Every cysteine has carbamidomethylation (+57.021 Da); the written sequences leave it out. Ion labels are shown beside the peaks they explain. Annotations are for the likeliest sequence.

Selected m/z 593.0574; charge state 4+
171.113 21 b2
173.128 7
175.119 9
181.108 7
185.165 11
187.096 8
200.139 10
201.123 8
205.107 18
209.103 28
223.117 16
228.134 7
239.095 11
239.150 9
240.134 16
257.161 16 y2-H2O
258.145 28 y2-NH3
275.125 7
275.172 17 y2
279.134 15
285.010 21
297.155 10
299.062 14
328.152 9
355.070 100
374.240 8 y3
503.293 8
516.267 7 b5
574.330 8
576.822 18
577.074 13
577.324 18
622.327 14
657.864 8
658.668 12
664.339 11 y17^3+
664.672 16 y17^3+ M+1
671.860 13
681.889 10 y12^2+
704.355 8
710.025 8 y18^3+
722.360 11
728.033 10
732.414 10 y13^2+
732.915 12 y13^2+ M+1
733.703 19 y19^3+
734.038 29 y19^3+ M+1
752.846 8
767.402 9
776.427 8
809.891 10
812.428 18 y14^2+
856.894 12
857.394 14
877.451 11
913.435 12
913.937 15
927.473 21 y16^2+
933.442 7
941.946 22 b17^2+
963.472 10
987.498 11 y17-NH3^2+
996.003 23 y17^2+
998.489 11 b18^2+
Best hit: AVAHHTECTFIRVSGSELVQK (confidence 99%)
Chemical formula: C102H165N31O32S
Cleavages seen: 10 of 20
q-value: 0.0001
Order not shown by the fragments: A1-V2, T6-E7, F10-E17, Q20-K21

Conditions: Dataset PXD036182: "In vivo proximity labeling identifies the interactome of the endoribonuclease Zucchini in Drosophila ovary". This sample is of Drosophila melanogaster origin. Recorded for this sample: material: ovary; genotype: transgenic Zucchini-TurboID; treatment: bait: Zucchini-TurboID; extract: streptavidin-enriched biotinylated peptides. The enzyme used for digestion was trypsin. Run on Orbitrap Eclipse, fragmented with HCD.